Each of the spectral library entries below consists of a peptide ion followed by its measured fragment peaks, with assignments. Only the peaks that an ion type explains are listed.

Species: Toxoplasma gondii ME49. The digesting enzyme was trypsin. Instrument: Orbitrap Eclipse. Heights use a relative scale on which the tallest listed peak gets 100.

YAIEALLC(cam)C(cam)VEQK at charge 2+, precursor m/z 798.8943
101.0705	13	imm. Q
129.1018	25	y1-H2O
136.0752	54	imm. Y
147.1126	17	y1
157.1331	13	internal-AI-CO
185.1286	15	internal-AI
207.1129	40	a2
215.1390	14	internal-IE-CO
235.1079	77	b2
243.1341	19	internal-IE
257.1605	11	y2-H2O
258.1453	9	y2-NH3
275.1722	15	y2
314.1720	27	internal-AIE
348.1927	19	b3
385.2086	12	internal-AIEA
386.2037	21	y3-H2O
404.2162	15	y3
420.1363	12	internal-C(cam)C(cam)V
477.2386	13	b4
503.2764	13	y4
530.2686	9	b5-H2O
548.2734	17	b5
661.3533	12	b6
663.3141	32	y5
823.3464	79	y6
936.4302	100	y7
1049.5110	69	y8
1120.5510	77	y9
1231.5831	10	y10-H2O
1249.5913	74	y10
1362.6707	19	y11
Assignment confidence: 99%

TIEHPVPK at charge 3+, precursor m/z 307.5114
84.0444	19	imm. E-H2O
84.0808	35	imm. K-NH3
86.0964	59	imm. L/I
101.1074	4	imm. K
102.0550	3	imm. E
110.0712	60	imm. H
129.1022	28	y1-H2O
130.0862	11	y1-NH3
147.1131	22	y1
187.1444	48	a2
197.1287	10	b2-H2O
215.1394	9	b2
226.1554	18	y2-H2O
227.1388	3	y2-NH3
235.1194	11	internal-HP
239.1142	6	internal-EH-CO
244.1659	100	y2
249.0986	32	internal-EH-H2O
267.1090	29	internal-EH
289.1769	5	y5++
334.1876	8	internal-HPV
343.2339	4	y3
346.1514	5	internal-EHP-H2O
362.1825	4	internal-IEH-H2O
364.1616	5	internal-EHP
380.1932	12	internal-IEH
440.2895	13	y4
463.2299	5	b4-H2O
Assignment confidence: 99%